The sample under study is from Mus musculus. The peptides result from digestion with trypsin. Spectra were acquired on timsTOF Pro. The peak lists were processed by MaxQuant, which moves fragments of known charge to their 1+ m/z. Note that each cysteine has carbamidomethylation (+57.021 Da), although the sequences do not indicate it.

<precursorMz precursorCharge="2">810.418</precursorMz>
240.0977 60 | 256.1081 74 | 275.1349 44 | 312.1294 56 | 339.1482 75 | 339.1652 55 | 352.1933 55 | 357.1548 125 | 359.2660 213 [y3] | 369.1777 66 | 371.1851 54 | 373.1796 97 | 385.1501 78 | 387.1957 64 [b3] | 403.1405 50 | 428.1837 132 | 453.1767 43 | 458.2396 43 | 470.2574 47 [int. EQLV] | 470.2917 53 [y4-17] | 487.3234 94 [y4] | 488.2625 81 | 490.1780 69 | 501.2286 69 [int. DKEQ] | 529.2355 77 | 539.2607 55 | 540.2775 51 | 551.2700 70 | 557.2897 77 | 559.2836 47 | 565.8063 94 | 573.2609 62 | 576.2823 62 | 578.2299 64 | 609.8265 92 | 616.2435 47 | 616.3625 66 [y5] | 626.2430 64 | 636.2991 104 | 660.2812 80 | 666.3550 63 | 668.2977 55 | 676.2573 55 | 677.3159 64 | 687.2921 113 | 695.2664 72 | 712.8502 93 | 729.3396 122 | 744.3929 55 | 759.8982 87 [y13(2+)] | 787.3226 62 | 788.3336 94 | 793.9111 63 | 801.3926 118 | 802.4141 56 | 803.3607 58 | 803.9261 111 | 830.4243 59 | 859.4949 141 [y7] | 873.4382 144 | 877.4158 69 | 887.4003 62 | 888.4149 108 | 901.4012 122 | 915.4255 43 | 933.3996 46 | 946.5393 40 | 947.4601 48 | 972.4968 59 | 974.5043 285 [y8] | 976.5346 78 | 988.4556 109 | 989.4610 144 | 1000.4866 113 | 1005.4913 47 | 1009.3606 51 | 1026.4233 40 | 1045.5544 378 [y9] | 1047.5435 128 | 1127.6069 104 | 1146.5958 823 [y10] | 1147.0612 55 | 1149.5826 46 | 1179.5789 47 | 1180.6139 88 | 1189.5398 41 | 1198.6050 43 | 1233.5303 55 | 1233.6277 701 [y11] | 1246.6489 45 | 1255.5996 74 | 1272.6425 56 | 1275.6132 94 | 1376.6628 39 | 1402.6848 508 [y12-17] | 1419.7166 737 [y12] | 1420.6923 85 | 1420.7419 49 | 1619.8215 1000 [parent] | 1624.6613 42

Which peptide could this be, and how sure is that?
TVWSTADDKEQLVK - 99%

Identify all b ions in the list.
b3.

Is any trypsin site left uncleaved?
Total missed: 1 (after K9).

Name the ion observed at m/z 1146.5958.
It is y10 at m/z 1146.5958: the last 10 residues (TADDKEQLVK), charge 1+.

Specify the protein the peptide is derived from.
Kunitz-type protease inhibitor 2 (Spint2, Q9WU03), residues 234 to 247.